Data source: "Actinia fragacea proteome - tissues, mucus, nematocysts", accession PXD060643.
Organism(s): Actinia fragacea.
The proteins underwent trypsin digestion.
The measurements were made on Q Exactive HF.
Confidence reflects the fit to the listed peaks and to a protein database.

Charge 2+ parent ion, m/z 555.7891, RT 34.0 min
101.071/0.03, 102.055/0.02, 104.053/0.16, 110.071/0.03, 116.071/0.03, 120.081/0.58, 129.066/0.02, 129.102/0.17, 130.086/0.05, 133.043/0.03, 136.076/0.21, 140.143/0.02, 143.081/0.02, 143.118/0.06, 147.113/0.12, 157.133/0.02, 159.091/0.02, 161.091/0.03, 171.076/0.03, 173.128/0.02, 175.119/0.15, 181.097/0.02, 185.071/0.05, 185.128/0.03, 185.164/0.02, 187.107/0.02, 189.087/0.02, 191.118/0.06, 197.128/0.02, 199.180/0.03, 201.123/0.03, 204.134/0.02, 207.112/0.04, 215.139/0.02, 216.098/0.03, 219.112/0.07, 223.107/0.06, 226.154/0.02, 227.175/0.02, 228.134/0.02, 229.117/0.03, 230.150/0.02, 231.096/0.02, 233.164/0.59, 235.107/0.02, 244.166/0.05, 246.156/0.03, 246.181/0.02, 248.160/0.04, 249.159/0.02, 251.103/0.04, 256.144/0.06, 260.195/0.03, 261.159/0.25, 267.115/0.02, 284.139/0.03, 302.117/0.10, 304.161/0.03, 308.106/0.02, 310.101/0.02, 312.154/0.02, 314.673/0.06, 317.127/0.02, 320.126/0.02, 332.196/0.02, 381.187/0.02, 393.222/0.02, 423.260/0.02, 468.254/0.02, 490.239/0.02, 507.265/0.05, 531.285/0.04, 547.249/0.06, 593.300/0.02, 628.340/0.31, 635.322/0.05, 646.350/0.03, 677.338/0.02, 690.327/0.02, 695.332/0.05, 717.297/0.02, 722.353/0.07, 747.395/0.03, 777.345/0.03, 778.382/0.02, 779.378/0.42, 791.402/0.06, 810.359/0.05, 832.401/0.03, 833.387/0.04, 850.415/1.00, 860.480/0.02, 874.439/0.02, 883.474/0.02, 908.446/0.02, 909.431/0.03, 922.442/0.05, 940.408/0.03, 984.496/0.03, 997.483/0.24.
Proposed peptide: IFAGSQNFAR
Reliability: confident, 99%
Also possible: n/a
Modifications: none
Formula: C50H75N15O14
Precursor mass error: +1.7 ppm
Matched intensity: 54%
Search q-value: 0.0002
Stretches of unproven order: none
Fragment ions: 101.071 immonium Q; 120.081 immonium F; 129.066 int(AG); 175.119 y1; 191.118 int(FA-CO); 216.098 int(SQ); 219.112 int(FA); 233.164 a2; 246.156 y2; 261.159 b2; 332.196 b3; 381.187 y7-H2O²⁺; 393.222 y3; 490.239 y4-NH3; 507.265 y4; 635.322 y5; 722.353 y6; 779.378 y7; 832.401 y8-H2O; 833.387 y8-NH3; 850.415 y8; 997.483 y9